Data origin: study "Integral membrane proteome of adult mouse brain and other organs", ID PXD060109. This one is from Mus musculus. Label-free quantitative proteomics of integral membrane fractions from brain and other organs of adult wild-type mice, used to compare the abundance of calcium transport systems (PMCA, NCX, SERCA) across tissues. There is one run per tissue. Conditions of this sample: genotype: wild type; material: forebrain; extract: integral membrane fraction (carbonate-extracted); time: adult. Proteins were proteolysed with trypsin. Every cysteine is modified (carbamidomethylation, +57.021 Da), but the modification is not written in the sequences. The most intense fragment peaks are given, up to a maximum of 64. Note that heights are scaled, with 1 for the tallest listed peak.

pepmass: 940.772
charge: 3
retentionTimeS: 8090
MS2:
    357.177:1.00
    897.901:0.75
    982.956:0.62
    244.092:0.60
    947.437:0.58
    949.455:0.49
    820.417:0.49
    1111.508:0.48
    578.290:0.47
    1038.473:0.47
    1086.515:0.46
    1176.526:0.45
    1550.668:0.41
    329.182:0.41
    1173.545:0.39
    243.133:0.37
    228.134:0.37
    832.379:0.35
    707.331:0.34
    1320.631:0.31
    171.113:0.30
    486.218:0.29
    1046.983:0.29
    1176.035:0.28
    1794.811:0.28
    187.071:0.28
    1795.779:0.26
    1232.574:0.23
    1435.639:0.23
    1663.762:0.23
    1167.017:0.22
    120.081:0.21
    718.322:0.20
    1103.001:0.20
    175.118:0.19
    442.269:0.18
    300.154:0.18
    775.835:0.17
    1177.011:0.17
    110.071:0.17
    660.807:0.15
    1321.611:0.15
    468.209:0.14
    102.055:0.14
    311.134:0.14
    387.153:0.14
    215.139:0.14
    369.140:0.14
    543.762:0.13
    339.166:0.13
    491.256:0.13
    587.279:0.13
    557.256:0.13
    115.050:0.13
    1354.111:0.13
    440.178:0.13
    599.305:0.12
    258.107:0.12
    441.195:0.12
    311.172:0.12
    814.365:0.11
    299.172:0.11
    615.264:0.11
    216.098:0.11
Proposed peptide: IGGELEEQAVMLDDFSHELESTQSR
Match probability: 0.99
Bonds covered: 22 of 24 | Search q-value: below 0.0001 | Protein: Syntaxin-6 (Stx6, Q9JKK1) | Position in protein: 190-214 | Observed mass: 2819.294 Da
Explained peaks:
  102.055 immonium E
  110.071 immonium H
  115.050 int. GG
  120.081 immonium F
  171.113 b_2+
  175.118 y_1+
  187.071 int. GE
  215.139 int. EL-CO
  216.098 int. QS
  228.134 b_3+
  243.133 int. EL
  244.092 int. GGE
  258.107 int. EQ
  299.172 int. QAV
  300.154 int. GEL
  329.182 a_4+
  339.166 b_4-H2O+
  357.177 b_4+
  369.140 int. EEQ-H2O
  387.153 int. EEQ
  491.256 y_4+
  543.762 y_9++
  578.290 y_5+
  587.279 y_10++
  599.305 b_6+
  660.807 y_11++
  707.331 y_6+
  718.322 y_12++
  775.835 y_13++
  820.417 y_7+
  832.379 y_14++
  897.901 y_15++
  947.437 y_16++
  949.455 y_8+
  982.956 y_17++
  1038.473 y_18-NH3++
  1046.983 y_18++
  1086.515 y_9+
  1103.001 y_19-NH3++
  1111.508 y_19++
  1167.017 y_20-H2O++
  1173.545 y_10+
  1176.035 y_20++
  1232.574 y_21++
  1320.631 y_11+
  1354.111 y_24++
  1435.639 y_12+
  1550.668 y_13+
  1663.762 y_14+
  1794.811 y_15+